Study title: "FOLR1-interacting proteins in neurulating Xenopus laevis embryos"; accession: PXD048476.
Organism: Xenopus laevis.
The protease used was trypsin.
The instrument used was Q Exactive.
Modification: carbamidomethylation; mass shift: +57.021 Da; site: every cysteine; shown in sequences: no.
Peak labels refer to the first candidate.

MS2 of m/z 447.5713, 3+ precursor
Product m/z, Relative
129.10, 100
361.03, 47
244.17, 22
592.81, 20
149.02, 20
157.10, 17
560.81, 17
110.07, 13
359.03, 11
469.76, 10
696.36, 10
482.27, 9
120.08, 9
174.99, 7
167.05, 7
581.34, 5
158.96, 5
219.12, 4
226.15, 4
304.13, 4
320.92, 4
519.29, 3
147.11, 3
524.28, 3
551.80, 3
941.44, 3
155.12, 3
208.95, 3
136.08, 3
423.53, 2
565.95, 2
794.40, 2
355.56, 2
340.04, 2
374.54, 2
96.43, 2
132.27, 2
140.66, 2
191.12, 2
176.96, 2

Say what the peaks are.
{"y_1": 147.11, "y_2": 244.17, "y_3^2": 191.12, "y_4": 482.27, "y_5": 581.34, "y_6": 696.36, "y_8^2": 469.76, "y_9^2": 519.29, "y_10^2": 592.81, "b_2": 157.10, "b_3": 304.13, "y_2-H2O": 226.15, "y_10-CH4SO^2": 560.81, "a_2": 129.10, "imm H": 110.07}

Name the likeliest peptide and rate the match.
GVM[Oxidation]VNKDVTHPK (secure)

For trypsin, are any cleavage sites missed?
missed=1; after K6.

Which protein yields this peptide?
T-complex protein 1 subunit gamma (cct3, P50143), residues 216 to 227 (shared; other genes: 2).

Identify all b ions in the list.
b2 and b3.